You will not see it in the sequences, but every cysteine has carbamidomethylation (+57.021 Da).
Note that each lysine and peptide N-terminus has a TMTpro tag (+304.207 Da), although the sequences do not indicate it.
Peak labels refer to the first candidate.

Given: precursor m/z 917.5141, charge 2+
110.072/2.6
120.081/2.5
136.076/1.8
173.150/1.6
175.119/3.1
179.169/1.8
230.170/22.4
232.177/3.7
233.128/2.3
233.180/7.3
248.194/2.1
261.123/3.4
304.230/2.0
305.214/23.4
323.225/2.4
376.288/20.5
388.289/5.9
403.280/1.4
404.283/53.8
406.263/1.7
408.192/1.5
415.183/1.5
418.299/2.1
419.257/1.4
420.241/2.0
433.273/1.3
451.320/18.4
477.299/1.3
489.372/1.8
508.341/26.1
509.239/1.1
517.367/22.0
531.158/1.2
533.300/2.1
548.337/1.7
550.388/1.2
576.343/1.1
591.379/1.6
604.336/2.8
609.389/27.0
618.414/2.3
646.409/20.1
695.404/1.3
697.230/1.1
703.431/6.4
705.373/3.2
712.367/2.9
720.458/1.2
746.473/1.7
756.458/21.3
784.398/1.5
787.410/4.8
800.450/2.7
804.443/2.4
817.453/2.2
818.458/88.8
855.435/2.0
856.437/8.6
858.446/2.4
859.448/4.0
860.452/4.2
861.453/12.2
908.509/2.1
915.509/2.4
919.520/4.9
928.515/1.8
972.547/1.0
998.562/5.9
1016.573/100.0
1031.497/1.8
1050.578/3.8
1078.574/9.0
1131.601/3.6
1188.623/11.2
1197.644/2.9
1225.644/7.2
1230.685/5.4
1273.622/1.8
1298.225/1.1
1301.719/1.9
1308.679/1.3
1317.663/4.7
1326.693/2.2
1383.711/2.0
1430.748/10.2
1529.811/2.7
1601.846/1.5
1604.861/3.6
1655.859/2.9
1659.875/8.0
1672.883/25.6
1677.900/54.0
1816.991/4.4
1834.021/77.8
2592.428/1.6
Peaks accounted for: 451.320: y1 | 508.341: y2 | 609.389: y3 | 756.458: y4 | 919.520: y5 | 1016.573: y6 | 1131.601: y7 | 1188.623: y8 | 1317.663: y9 | 1430.748: y10 | 404.283: b1 | 517.367: b2 | 646.409: b3 | 703.431: b4 | 818.458: b5 | 915.509: b6 | 1078.574: b7 | 1225.644: b8 | 1326.693: b9 | 1383.711: b10 | 591.379: y3-H2O | 998.562: y6-H2O | 800.450: b5-H2O | 1308.679: b9-H2O | 376.288: a1 | 489.372: a2 | 618.414: a3 | 1050.578: a7 | 1197.644: a8 | 908.509: p-H2O++ | 1834.021: p | 233.128: internal PY-CO | 261.123: internal PY | 408.192: internal PYF | 415.183: internal LEGD | 509.239: internal PYFT | 120.081: imm(F) | 136.076: imm(Y) | 305.214: whole tag
Candidate peptides:
#1 VLEGDPYFTGK | confident, 99%
Mods: only the fixed ones
Intensity explained: 71%
Taxon: Python bivittatus
Neutral mass: 1833.014 Da
Order taken from the database: none

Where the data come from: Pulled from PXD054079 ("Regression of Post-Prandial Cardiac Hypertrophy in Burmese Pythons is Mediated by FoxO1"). The sample material stems from Python bivittatus. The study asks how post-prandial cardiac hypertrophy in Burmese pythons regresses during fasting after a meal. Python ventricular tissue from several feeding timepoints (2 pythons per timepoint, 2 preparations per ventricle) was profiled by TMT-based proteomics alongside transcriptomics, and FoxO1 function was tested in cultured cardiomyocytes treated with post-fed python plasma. Experimental condition: material: heart ventricle tissue; mixed: pooled feeding timepoints (TMT multiplex). Proteolytic enzyme: trypsin. These spectra were measured on Q Exactive HF-X. Fragments with a clear isotope pattern were recalculated as singly charged ions.